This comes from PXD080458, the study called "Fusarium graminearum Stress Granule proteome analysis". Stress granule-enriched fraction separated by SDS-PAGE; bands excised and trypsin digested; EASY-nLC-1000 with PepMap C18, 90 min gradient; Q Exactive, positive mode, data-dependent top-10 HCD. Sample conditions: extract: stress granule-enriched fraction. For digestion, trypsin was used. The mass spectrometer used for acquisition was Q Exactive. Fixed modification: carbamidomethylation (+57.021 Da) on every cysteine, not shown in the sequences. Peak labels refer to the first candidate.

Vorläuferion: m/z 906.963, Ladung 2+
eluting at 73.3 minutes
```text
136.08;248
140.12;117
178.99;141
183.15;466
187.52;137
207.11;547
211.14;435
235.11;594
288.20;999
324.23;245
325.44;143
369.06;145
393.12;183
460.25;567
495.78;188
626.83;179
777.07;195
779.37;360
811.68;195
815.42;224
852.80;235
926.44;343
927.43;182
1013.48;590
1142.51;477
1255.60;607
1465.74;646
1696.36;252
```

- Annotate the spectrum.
  y2 +LR: 288.20
y4 +GD: 460.25
y7 +GFN[Deamidated]: 779.37
y8 +F: 926.44
y9 +S: 1013.48
y10 +E: 1142.51
y11 +L: 1255.60
y13 +PI: 1465.74
b2 +AY: 235.11
a2: 207.11
int LP-28: 183.15
int LP: 211.14
int LPI: 324.23
imm(Y): 136.08

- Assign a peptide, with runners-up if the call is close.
  AYLPILESFGFN[Deamidated]GDLR - 98%

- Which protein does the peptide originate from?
  Elongation factor 2 (FUG_LOCUS187912, A0A2H3G3C5, Gibberella zeae), residues 771 to 786.

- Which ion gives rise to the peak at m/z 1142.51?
  The peak at m/z 1142.51 comes from y10, that is, the last 10 residues (ESFGFNGDLR), charge 1+.

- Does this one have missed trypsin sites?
  Missed sites: 0.

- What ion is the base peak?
  The peak at m/z 288.20 is the ion y2, which here means the last 2 residues (LR), charge 1+.